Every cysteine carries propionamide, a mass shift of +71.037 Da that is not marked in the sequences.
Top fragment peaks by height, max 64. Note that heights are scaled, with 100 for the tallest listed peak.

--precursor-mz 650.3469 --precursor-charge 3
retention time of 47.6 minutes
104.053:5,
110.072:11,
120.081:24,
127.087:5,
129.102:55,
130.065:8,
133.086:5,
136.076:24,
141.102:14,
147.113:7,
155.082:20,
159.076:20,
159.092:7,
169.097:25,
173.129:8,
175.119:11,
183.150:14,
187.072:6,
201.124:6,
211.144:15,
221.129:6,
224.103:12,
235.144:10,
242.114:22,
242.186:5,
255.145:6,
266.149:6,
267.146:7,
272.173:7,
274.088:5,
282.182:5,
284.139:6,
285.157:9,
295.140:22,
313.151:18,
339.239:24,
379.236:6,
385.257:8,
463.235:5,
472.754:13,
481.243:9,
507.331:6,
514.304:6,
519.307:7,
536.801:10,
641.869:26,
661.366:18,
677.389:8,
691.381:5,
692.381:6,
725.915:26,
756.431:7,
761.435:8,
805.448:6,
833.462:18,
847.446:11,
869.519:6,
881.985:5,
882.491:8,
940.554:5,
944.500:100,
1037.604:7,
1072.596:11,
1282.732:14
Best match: DAPGSAPAPLKPWFELPR
ID confidence: near certain, 99%
Mass error: -0.9 ppm; Precursor neutral mass: 1948.019 Da; Order not fixed by the main ion series: D1-A2, G4-S5, P9-L10
Ion assignments:
104.053:5 <?>,
110.072:11 <?>,
120.081:24 <imm(F)>,
127.087:5 <internal PG-28>,
129.102:55 <?>,
130.065:8 <?>,
133.086:5 <?>,
136.076:24 <?>,
141.102:14 <internal AP-28>,
147.113:7 <?>,
155.082:20 <internal PG>,
159.076:20 <a2>,
159.092:7 <imm(W)>,
169.097:25 <internal AP>,
173.129:8 <?>,
175.119:11 <y1>,
183.150:14 <internal PL-28>,
187.072:6 <b2>,
201.124:6 <?>,
211.144:15 <internal PL>,
221.129:6 <?>,
224.103:12 <internal PGS-18>,
235.144:10 <?>,
242.114:22 <internal PGS>,
242.186:5 <internal LK>,
255.145:6 <y2-17>,
266.149:6 <internal PAP>,
267.146:7 <?>,
272.173:7 <y2>,
274.088:5 <?>,
282.182:5 <internal APL>,
284.139:6 <internal PW>,
285.157:9 <?>,
295.140:22 <?>,
313.151:18 <internal APGS>,
339.239:24 <internal PLK>,
379.236:6 <internal PAPL>,
385.257:8 <y3>,
463.235:5 <?>,
472.754:13 <y7^2>,
481.243:9 <internal PGSAPA>,
507.331:6 <internal PAPLK>,
514.304:6 <y4>,
519.307:7 <?>,
536.801:10 <y8^2>,
641.869:26 <y10^2>,
661.366:18 <y5>,
677.389:8 <y11^2>,
691.381:5 <?>,
692.381:6 <?>,
725.915:26 <y12^2>,
756.431:7 <?>,
761.435:8 <y13^2>,
805.448:6 <?>,
833.462:18 <y15^2>,
847.446:11 <y6>,
869.519:6 <?>,
881.985:5 <y16^2>,
882.491:8 <y16^2 iso1>,
940.554:5 <?>,
944.500:100 <y7>,
1037.604:7 <?>,
1072.596:11 <y8>,
1282.732:14 <y10>

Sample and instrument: Protein digestion was performed with trypsin. Acquisition was done on Q Exactive.